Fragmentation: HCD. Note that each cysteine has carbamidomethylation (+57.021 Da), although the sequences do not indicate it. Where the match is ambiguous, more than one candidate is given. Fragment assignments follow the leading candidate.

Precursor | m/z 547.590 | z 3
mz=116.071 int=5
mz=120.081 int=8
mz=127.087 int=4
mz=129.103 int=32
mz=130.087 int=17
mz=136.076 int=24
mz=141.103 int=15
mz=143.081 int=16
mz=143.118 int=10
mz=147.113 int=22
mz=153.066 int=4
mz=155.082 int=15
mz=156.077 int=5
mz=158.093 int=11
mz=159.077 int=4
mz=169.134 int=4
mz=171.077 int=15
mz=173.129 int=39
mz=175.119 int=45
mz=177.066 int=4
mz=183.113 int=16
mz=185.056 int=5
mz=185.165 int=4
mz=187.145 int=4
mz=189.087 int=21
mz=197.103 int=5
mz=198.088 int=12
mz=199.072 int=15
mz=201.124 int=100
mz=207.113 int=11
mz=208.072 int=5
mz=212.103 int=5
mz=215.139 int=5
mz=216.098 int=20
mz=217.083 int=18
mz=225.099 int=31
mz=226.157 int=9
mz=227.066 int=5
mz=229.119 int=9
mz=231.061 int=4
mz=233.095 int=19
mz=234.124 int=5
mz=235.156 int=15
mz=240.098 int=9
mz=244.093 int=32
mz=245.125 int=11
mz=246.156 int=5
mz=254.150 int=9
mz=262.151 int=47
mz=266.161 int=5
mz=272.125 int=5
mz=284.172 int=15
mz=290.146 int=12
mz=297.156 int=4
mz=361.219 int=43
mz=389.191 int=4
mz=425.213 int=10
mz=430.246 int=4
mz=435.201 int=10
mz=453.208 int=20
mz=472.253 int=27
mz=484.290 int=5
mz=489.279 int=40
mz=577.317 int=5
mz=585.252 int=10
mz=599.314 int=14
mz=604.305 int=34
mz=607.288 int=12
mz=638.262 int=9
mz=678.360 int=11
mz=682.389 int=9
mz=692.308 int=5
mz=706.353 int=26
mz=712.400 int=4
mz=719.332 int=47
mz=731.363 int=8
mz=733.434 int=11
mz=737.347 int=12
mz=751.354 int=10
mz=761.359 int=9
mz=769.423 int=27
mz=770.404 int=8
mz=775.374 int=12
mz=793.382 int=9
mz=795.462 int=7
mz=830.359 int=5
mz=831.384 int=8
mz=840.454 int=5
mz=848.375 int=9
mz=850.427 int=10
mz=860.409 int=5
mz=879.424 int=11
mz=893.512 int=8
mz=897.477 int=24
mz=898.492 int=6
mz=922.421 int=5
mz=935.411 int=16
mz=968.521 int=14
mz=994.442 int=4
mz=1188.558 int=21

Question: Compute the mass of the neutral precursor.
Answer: First m/z − 1.00728, then × 3: 1639.748 Da.

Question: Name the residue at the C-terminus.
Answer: Arginine, R.

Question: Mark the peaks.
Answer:
175.119,y1
262.151,y2
361.219,y3
489.279,y4
604.305,y5
719.332,y6
848.375,y7
935.411,y8
1188.558,y11
229.119,b2
453.208,b4
607.288,b6
706.353,b7
793.382,b8
922.421,b9
158.093,y1-NH3
245.125,y2-NH3
472.253,y4-NH3
830.359,y7-H2O
435.201,b4-H2O
775.374,b8-H2O
201.124,a2
425.213,a4
678.360,a7
254.150,internal-PGV
585.252,internal-PGVSED

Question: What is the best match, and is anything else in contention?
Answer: DLSHPGVSEDDQVSR
Probability correct: 99%
Close rivals: none